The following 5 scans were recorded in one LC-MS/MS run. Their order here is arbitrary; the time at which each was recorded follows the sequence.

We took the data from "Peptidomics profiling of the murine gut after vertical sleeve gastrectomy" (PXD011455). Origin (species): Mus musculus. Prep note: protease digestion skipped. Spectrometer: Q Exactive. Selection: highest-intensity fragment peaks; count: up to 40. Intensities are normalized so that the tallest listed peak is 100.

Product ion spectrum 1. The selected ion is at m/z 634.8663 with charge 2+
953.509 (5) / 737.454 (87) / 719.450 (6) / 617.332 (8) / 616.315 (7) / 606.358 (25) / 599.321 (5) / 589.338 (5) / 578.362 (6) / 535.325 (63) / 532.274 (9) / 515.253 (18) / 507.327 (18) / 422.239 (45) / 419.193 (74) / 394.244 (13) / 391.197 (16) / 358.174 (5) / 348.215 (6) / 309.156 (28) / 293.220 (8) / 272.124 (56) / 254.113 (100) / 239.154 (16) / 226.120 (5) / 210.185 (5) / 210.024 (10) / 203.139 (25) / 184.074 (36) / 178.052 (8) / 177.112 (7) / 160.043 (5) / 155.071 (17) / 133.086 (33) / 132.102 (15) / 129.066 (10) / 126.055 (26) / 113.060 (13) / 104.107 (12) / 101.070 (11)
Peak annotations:
Imm-Q	101.070
y1	132.102
y2	203.139
b2-H2O	254.113
b2	272.124
internal PPN	309.156
a3	391.197
b3	419.193
internal LPPN	422.239
b4-NH3	515.253
b4	532.274
internal PPNLL	535.325
internal PPNLLA	606.358
y7	737.454
b8	953.509
Candidate sequences:
* (+42.01)-TQFLPPNLLAL | very high
Recorded at 95.0 min

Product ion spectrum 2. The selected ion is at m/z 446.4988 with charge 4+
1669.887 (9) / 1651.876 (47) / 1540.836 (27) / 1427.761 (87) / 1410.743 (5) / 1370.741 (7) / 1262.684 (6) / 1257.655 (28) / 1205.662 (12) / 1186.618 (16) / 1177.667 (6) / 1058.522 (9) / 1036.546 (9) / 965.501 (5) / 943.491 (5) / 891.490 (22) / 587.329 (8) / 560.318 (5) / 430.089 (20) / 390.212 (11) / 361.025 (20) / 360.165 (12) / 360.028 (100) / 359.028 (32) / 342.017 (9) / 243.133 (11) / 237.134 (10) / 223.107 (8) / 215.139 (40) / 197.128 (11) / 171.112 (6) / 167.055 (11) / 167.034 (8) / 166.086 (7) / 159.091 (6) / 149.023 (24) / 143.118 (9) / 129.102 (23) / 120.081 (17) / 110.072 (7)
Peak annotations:
Imm-H	110.072
Imm-F	120.081
internal IG-CO	143.118
y1	166.086
internal IG	171.112
a2	215.139
y2	223.107
internal VH	237.134
b2	243.133
y3	360.165
y5	587.329
y8	943.491
y9	1058.522
y10	1186.618
y11	1257.655
y12	1370.741
y13-NH3	1410.743
y13	1427.761
y14	1540.836
y15-H2O	1651.876
y15	1669.887
Candidate sequences:
* IEIGLAKDDQLKVHGF | very high
Recorded at 48.9 min

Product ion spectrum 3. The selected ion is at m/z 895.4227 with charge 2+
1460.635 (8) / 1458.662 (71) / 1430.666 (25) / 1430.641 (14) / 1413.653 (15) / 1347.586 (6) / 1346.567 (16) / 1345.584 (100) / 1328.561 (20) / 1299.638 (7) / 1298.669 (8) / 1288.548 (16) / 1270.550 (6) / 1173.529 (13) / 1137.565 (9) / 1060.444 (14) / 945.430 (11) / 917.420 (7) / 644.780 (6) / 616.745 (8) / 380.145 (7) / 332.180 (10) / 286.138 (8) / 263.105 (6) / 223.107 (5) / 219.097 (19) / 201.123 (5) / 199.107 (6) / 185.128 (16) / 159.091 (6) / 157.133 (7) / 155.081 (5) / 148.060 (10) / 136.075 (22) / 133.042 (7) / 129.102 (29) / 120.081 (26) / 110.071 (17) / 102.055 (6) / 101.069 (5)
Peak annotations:
Imm-E	102.055
y1	148.060
internal IA-CO	157.133
internal IA	185.128
y2	219.097
internal LDG	286.138
y3	332.180
b11^2	644.780
b9	1060.444
b10	1173.529
b11-H2O	1270.550
b11	1288.548
b12-NH3	1328.561
b12	1345.584
a13	1430.666
b13	1458.662
Candidate sequences:
* SMDNNRNLDLDGIIAE | very high
Recorded at 56.6 min

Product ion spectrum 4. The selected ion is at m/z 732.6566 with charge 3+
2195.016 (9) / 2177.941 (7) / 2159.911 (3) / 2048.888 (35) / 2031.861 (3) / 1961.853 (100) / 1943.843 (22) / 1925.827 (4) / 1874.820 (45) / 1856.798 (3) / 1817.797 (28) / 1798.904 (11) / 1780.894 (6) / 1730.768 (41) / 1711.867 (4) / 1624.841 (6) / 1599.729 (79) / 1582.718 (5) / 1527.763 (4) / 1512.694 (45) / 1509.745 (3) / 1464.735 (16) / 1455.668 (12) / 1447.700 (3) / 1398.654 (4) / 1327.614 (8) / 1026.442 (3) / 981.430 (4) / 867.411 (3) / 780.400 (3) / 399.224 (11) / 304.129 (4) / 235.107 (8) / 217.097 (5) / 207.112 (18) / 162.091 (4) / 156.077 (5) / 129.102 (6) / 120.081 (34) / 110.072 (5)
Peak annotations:
Imm-F	120.081
a2	207.112
b2-H2O	217.097
b2	235.107
b3-H2O	304.129
y8	780.400
y21^2	981.430
y13	1327.614
y14	1398.654
y15	1455.668
y16	1512.694
y17	1599.729
y18	1730.768
y19	1817.797
y20-H2O	1856.798
y20	1874.820
y21-H2O	1943.843
y21	1961.853
y22-NH3	2031.861
y22	2048.888
Candidate sequences:
* FSSGSMSGGAGRC(+57.02)SSGGFGSRSL | very high
Recorded at 37.1 min

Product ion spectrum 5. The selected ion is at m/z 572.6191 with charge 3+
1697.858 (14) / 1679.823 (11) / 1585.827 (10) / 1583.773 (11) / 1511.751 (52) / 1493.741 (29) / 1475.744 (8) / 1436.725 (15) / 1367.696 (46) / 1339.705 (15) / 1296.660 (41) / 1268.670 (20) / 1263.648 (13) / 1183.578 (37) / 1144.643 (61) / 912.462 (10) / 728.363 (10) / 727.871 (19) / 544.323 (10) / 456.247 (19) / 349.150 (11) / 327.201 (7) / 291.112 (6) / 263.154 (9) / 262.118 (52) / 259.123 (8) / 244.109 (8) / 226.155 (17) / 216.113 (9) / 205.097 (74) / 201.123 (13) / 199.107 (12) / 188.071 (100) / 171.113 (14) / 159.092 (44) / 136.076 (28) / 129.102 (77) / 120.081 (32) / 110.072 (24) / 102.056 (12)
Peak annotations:
Imm-E	102.056
Imm-W	159.092
a2	171.113
b2	199.107
y1	205.097
internal PK	226.155
y2-H2O	244.109
y2	262.118
b3	327.201
y3	349.150
b4	456.247
b14^2	727.871
b11	1183.578
a12	1268.670
b12	1296.660
a13	1339.705
b13	1367.696
b14-H2O	1436.725
b15-H2O	1493.741
b15	1511.751
Candidate sequences:
* PTKEPKPGSTC(+57.02)LASGW | very high
Recorded at 36.7 min